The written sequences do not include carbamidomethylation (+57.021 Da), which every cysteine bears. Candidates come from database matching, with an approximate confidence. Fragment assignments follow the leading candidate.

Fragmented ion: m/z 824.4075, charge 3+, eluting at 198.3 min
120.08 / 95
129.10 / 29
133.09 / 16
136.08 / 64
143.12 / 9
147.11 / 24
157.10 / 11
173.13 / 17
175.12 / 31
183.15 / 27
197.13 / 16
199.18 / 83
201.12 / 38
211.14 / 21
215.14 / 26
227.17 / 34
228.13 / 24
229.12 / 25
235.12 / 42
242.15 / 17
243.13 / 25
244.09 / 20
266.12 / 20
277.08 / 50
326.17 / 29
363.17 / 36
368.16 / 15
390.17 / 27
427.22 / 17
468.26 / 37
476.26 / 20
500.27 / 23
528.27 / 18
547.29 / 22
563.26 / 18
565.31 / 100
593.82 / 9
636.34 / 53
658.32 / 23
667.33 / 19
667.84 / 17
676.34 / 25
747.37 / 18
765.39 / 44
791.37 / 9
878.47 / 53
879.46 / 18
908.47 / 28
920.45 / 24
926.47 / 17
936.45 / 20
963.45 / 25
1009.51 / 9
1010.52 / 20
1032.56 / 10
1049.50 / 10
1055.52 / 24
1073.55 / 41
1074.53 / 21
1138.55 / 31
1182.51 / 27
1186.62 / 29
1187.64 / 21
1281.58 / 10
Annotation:
468.26,y4
565.31,y5
636.34,y6
765.39,y7
878.47,y8
1009.51,y9
1138.55,y10
227.17,b2
500.27,b5
926.47,b9
1073.55,b10
1186.62,b11
747.37,y7-H2O
908.47,b9-H2O
1055.52,b10-H2O
199.18,a2
183.15,PI-CO internal
201.12,ID-CO internal
211.14,PI internal
215.14,LE-CO internal
229.12,ID internal
235.12,PH internal
242.15,QL internal
243.13,LE internal
266.12,HQ internal
277.08,M[Oxidation]E internal
326.17,PID internal
363.17,PHQ internal
390.17,LM[Oxidation]E internal
427.22,DTPI internal
476.26,PHQL internal
120.08,immonium F
Rank 1: LIGDTPIDTFLM[Oxidation]EMLEAPHQLA, confident, 99%
Mods: oxidation on M12
Formula: C110H175N25O35S2
Theoretical neutral mass: 2470.2124 Da
Backbone bonds with an ion: 12 of 21
Protein: Retinoic acid receptor RXR-beta (RXRB, P28702)
Protein's organism: Homo sapiens
Precursor neutral mass: 2470.201 Da

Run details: Sampled organism(s): Homo sapiens. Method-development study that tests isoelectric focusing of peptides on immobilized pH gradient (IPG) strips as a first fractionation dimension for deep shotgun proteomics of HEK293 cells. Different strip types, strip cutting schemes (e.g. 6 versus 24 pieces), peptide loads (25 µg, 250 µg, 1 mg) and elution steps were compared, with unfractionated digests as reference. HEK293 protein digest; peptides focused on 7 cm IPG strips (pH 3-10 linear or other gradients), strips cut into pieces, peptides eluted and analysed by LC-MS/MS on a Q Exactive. Sample details: run type: fraction series; strain: HEK293; material: cells; dose: 1 mg peptide; fraction: 01. Peptides were fragmented with HCD.